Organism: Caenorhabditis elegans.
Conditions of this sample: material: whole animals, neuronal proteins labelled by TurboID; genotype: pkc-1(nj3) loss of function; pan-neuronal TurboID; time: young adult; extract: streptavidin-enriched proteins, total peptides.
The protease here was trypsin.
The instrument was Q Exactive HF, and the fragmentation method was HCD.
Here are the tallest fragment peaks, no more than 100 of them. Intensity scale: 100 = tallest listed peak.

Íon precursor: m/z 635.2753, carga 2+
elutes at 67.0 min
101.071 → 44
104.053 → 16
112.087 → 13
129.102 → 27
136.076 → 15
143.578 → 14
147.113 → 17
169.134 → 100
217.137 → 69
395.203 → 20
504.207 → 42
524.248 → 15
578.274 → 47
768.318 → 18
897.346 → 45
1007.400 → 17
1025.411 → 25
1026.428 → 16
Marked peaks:
y3 +GYR	395.20
y4 +E	524.25
y6 +DE	768.32
y7 +E	897.35
y8 +Q	1025.41
y8-H2O	1007.40
y8-H2O(2+)	504.21
a2	217.14
imm Q	101.07
imm M	104.05
imm R-NH3	112.09
imm Y	136.08
Proposed peptide: LMQEDEEGYR [high, 99%]
Molecular formula: C52H80N14O21S | Calculated mass: 1268.5343 Da | Error: +1.4 ppm | Source protein: SWI/SNF chromatin remodeling complex core catalytic subunit swsn-4 (swsn-4, G5EF53) | Protein positions: 342-351 | Species: Caenorhabditis elegans | Observed mass: 1268.536 Da | Order taken from the database: L1-M2, D5-E6, G8-R10